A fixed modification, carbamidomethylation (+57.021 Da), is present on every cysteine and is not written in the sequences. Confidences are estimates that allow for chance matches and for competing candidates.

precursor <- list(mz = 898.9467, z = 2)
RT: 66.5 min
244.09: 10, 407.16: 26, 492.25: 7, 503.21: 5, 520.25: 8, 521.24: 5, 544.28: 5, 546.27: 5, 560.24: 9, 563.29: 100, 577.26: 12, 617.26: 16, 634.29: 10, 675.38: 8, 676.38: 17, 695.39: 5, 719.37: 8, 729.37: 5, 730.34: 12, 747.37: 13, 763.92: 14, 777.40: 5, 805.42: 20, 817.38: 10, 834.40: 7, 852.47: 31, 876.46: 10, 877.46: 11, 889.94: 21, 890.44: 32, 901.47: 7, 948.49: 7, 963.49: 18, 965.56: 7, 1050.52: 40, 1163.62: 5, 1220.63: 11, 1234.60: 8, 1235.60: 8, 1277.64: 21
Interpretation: QDYLGGLSSAEIPQYR
Posterior probability: 0.99
Explained intensity: 85%
Bond coverage: 11 of 15
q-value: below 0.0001
Order not shown by the fragments: Q1-D2, P13-R16
Labelled peaks: {"563.29": "y4+", "676.38": "y5+", "805.42": "y6+", "876.46": "y7+", "963.49": "y8+", "1050.52": "y9+", "1163.62": "y10+", "1220.63": "y11+", "1277.64": "y12+", "777.40": "y14++", "244.09": "b2+", "407.16": "b3+", "520.25": "b4+", "577.26": "b5+", "634.29": "b6+", "747.37": "b7+", "834.40": "b8+", "1234.60": "b12+", "546.27": "y4-NH3+", "503.21": "b4-NH3+", "560.24": "b5-NH3+", "617.26": "b6-NH3+", "729.37": "b7-H2O+", "730.34": "b7-NH3+", "817.38": "b8-NH3+", "492.25": "a4+", "719.37": "a7+", "889.94": "prec-H2O++", "890.44": "prec-NH3++", "877.46": "y7+ M+1", "1235.60": "b12+ M+1"}

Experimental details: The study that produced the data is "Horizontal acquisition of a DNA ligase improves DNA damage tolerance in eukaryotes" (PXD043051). Taxon: Adineta vaga. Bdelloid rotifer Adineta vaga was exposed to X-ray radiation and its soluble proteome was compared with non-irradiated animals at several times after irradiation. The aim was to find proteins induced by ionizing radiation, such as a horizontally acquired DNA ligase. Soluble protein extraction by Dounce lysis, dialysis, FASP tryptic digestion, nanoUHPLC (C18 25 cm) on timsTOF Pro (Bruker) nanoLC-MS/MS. Sample conditions: material: whole animal soluble protein extract. The proteins underwent trypsin digestion. Run on timsTOF Pro.